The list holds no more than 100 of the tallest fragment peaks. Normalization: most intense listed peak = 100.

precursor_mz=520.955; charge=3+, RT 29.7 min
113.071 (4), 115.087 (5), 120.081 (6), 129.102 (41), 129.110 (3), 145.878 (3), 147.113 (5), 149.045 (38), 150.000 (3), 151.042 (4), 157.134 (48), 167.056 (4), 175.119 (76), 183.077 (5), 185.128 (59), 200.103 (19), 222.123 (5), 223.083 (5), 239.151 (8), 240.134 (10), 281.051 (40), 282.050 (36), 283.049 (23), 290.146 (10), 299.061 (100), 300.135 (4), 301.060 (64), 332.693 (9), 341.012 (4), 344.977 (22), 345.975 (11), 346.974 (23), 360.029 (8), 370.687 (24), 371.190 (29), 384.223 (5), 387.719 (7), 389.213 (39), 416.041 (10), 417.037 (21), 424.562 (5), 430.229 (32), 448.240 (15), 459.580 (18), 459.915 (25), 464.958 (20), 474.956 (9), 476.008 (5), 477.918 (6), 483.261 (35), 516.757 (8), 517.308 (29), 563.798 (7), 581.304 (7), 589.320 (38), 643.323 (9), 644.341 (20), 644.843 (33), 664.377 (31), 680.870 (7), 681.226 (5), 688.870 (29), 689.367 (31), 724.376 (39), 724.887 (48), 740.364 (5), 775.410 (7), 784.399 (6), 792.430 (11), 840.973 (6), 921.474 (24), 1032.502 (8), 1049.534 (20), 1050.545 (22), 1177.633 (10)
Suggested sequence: IAAQKQEQFKVDR
Match probability: 0.99
Could also be: none
PTMs: none
Formula: C68H113N21O21
Calculated mass: 1559.8420 Da
Bond coverage: 11 of 12
Measured neutral mass: 1559.843 Da
Order not shown by the fragments: A3-Q4
Ion assignments: 175.119 [y1], 185.128 [b2], 157.134 [a2], 724.376 [y12++], 389.213 [y3], 589.320 [y9++], 483.261 [y12+++], 644.843 [y10-NH3++], 689.367 [y11++ 13C], 664.377 [y5], 688.870 [y11++], 517.308 [y4], 459.915 [y11+++ 13C], 921.474 [y7], 1050.545 [y8 13C], 644.341 [y10-H2O++], 1049.534 [y8], 459.580 [y11+++], 792.430 [y6], 1177.633 [y9], 290.146 [y2], 332.693 [y5++], 1032.502 [y8-NH3], 516.757 [y8-NH3++], 387.719 [y6-H2O++], 775.410 [y6-NH3], 120.081 [imm F], 384.223 [b4]

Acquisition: The sample analysed here came from Homo sapiens. The proteins underwent trypsin digestion. Fragmentation was done with HCD.